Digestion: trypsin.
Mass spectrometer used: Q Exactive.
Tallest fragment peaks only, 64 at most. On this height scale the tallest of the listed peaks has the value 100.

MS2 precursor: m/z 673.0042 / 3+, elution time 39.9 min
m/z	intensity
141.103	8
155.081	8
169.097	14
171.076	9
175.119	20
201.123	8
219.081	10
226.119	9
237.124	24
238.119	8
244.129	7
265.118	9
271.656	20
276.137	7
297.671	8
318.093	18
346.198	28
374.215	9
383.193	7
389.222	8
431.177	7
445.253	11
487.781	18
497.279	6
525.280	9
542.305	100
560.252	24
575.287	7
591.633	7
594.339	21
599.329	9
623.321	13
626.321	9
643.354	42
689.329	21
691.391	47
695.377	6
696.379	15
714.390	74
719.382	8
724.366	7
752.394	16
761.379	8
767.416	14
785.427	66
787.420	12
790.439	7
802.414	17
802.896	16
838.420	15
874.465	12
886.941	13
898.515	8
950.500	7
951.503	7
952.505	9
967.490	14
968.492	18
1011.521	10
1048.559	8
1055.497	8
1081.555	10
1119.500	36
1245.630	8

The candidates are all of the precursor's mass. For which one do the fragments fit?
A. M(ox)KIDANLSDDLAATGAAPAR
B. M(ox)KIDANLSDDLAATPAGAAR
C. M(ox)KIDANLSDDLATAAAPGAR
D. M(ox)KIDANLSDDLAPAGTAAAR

B, that is, M(ox)KIDANLSDDLAATPAGAAR.

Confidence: confident, 99%
Matched peaks: 542.31 is y6, 714.39 is y8, 785.43 is y9, 643.35 is y7, 1119.50 is b10, 560.25 is b10++, 689.33 is b6, 271.66 is y6++, 175.12 is y1, 318.09 is internal SDD, 802.41 is b7, 696.38 is y8-H2O, 767.42 is y9-H2O, 169.10 is internal PA, 445.25 is y5, 226.12 is internal PAG, 525.28 is y6-NH3, 374.22 is y4, 626.32 is y7-NH3, 1055.50 is b10-CH4SO, 201.12 is internal LS, 898.52 is y10, 141.10 is internal PA-CO, 389.22 is b3, 276.14 is b2, 431.18 is internal LSDD, 575.29 is b5
Further peaks fit a co-eluting peptide: DKPGVEPPFPGTTPPAGPPR [z=3] - 244.13 is b2, 594.34 is y6, 691.39 is y7, 950.50 is y10, 967.49 is b9